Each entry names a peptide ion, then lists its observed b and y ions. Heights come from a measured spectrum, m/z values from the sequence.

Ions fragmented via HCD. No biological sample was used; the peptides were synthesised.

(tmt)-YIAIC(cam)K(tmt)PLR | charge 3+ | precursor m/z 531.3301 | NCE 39
1199.750;7 (y8)
1086.666;22 (y7)
1015.628;11 (y6)
902.544;15 (y5)
850.469;10 (b5)
742.514;5 (y4)
709.436;32 (b8(2+))
690.439;25 (b4)
652.894;8 (b7(2+))
604.367;92 (b6(2+))
600.378;50 (y8(2+))
577.355;76 (b3)
543.836;31 (y7(2+))
508.318;44 (y6(2+))
506.318;56 (b2)
451.776;7 (y5(2+))
393.234;53 (b1)
385.256;29 (y3)
371.760;5 (y4(2+))
175.119;100 (y1)

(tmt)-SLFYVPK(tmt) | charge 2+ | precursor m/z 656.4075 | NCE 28
995.613;7 (y6)
882.529;15 (y5)
839.486;53 (b5)
740.418;29 (b4)
735.460;21 (y4)
577.355;30 (b3)
572.397;16 (y3)
473.328;100 (y2)
430.286;24 (b2)
376.276;6 (y1)
317.202;18 (b1)

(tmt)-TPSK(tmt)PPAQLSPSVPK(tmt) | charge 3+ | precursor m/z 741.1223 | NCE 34
1349.799;11 (y11)
1252.746;4 (y10)
1084.656;4 (y8)
956.598;8 (y7)
946.074;37 (y14(2+))
875.019;12 (b13(2+))
872.561;9 (b4)
843.514;21 (y6)
825.485;12 (b12(2+))
756.482;50 (y5)
733.443;63 (b10(2+))
689.927;36 (b9(2+))
675.403;16 (y11(2+))
659.429;6 (y4)
633.385;55 (b8(2+))
572.397;6 (y3)
569.355;18 (b7(2+))
515.303;2 (b3)
485.310;2 (b5(2+))
473.328;100 (y2)
436.784;22 (b4(2+))
378.744;5 (y5(2+))
376.276;8 (y1)
331.218;42 (b1)
237.168;2 (y2(2+))

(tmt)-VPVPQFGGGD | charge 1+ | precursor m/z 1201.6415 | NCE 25
1068.604;7 (b9)
1011.582;4 (b8)
954.561;5 (b7)
897.540;11 (b6)
873.410;92 (y9)
776.357;2 (y8)
750.471;11 (b5)
677.289;100 (y7)
622.413;1 (b4)
525.360;82 (b3)
452.178;6 (y5)
426.291;4 (b2)
329.239;37 (b1)

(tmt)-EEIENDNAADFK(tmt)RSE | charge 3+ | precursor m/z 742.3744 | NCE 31
1330.596;3 (b10)
1010.547;1 (y6)
959.452;17 (b6)
933.955;4 (y14(2+))
895.520;1 (y5)
869.434;6 (y13(2+))
844.425;2 (b5)
812.892;3 (y12(2+))
748.371;9 (y11(2+))
730.382;9 (b4)
691.349;3 (y10(2+))
633.836;90 (y9(2+))
601.339;9 (b3)
576.814;5 (y8(2+))
541.296;3 (y7(2+))
505.777;5 (y6(2+))
488.255;12 (b2)
448.264;100 (y5(2+))
391.194;2 (y3)
374.729;2 (y4(2+))
359.213;10 (b1)
235.092;1 (y2)

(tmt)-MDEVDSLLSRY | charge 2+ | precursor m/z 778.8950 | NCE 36
1219.608;8 (b9)
1196.579;15 (y10)
1132.576;10 (b8)
1081.552;28 (y9)
1019.492;31 (b7)
952.510;13 (y8)
906.408;49 (b6)
853.441;8 (y7)
819.376;87 (b5)
738.414;100 (y6)
704.349;18 (b4)
688.358;23 (b10(2+))
651.382;5 (y5)
605.280;33 (b3)
538.298;5 (y4)
476.238;49 (b2)
425.214;8 (y3)
361.211;18 (b1)
338.182;5 (y2)

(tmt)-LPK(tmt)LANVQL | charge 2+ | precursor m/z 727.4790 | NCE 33
1194.797;4 (b7)
1111.704;37 (y8)
1095.729;5 (b6)
981.686;3 (b5)
910.649;2 (b4)
797.565;2 (b3)
661.932;100 (b8(2+))
597.902;74 (b7(2+))
556.355;5 (y8(2+))
548.368;60 (b6(2+))
491.347;16 (b5(2+))
455.828;11 (b4(2+))
359.229;2 (y3)
343.254;71 (b1)
260.160;8 (y2)

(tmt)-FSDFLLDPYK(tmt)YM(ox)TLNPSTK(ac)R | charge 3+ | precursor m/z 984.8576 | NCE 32
1268.630;3 (y10)
1187.638;4 (y17(2+))
1162.108;5 (b15(2+))
1114.103;2 (y16(2+))
1105.567;3 (y9)
1105.086;3 (b14(2+))
1067.561;94 (b7)
1057.561;2 (y15(2+))
998.021;2 (b12(2+))
958.532;8 (y8)
952.534;14 (b6)
943.506;100 (y13(2+))
924.503;9 (b11(2+))
857.484;6 (y7)
842.971;11 (b10(2+))
839.450;12 (b5)
813.448;2 (y11(2+))
744.400;7 (y6)
726.366;9 (b4)
630.357;13 (y5)
579.298;36 (b3)
464.271;4 (b2)
446.272;2 (y3)
429.246;3 (y7(2+))
377.239;10 (b1)
345.224;2 (y2)
175.119;12 (y1)

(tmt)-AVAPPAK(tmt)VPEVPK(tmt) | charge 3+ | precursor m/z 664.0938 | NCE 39
1093.713;1 (b7)
897.561;4 (y6)
845.537;2 (y12(2+))
798.492;32 (y5)
796.003;6 (y11(2+))
760.484;26 (y10(2+))
759.476;5 (b11(2+))
736.456;2 (b6)
711.958;6 (y9(2+))
709.942;11 (b10(2+))
701.440;2 (y4)
663.431;2 (y8(2+))
627.913;2 (y7(2+))
596.895;26 (b8(2+))
572.397;11 (y3)
568.366;4 (b4)
547.360;49 (b7(2+))
473.328;100 (y2)
471.313;66 (b3)
400.276;56 (b2)
399.750;1 (y5(2+))
376.276;12 (y1)
301.207;53 (b1)
237.168;1 (y2(2+))

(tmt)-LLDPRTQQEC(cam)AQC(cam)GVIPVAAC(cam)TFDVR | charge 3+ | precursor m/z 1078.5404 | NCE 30
1564.761;1 (y14)
1480.717;3 (b24(2+))
1404.730;2 (y13)
1347.709;1 (y12)
1332.128;74 (y23(2+))
1248.641;7 (y11)
1219.130;1 (b20(2+))
1183.612;1 (b19(2+))
1148.093;1 (b18(2+))
1135.556;34 (y10)
1050.032;22 (b16(2+))
993.490;17 (b15(2+))
943.956;5 (b14(2+))
939.435;4 (y8)
915.445;2 (b13(2+))
868.398;2 (y7)
835.430;3 (b12(2+))
797.361;1 (y6)
771.401;1 (b11(2+))
735.882;1 (b10(2+))
655.867;2 (b9(2+))
624.824;1 (y11(2+))
571.365;100 (b3)
568.282;4 (y10(2+))
456.338;3 (b2)
343.254;3 (b1)
274.187;27 (y2)
175.119;3 (y1)